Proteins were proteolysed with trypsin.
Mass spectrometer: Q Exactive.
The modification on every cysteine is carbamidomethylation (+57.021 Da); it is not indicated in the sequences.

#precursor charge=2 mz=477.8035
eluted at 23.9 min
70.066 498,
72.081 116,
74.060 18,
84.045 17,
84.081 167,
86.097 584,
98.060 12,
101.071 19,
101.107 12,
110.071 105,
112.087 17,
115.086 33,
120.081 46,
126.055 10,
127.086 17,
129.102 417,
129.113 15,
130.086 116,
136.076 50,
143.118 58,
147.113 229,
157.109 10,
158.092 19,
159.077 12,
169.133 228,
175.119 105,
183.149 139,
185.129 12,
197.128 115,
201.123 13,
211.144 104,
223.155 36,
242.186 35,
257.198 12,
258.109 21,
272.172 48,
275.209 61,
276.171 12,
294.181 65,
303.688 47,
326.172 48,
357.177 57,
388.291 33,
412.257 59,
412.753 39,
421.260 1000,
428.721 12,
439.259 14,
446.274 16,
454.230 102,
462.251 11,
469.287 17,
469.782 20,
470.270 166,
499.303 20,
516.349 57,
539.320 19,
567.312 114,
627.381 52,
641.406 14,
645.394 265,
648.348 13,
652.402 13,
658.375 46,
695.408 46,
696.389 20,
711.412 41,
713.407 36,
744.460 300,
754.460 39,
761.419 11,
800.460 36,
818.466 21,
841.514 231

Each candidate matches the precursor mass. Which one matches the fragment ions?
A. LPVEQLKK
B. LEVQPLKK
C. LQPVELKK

A - LPVEQLKK. Matching b and y ions: 11 for A, 7 for B and 6 for C.

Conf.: high
Matched peaks: 70.066 -> immonium P; 72.081 -> immonium V; 84.045 -> immonium E-18; 84.081 -> immonium K-17; 86.097 -> immonium L/I; 101.071 -> immonium Q; 101.107 -> immonium K; 129.102 -> y_1-18; 130.086 -> y_1-17; 147.113 -> y_1; 169.133 -> internal PV-28; 183.149 -> a_2; 197.128 -> internal PV; 211.144 -> b_2; 242.186 -> internal LK; 257.198 -> y_2-18; 258.109 -> internal EQ; 275.209 -> y_2; 326.172 -> internal PVE; 357.177 -> internal VEQ; 388.291 -> y_3; 412.257 -> y_7-18(2+); 421.260 -> y_7(2+); 439.259 -> b_4; 454.230 -> internal PVEQ; 469.287 -> precursor-17(2+); 516.349 -> y_4; 539.320 -> a_5; 567.312 -> b_5; 627.381 -> y_5-18; 645.394 -> y_5; 695.408 -> internal PVEQLK; 744.460 -> y_6; 841.514 -> y_7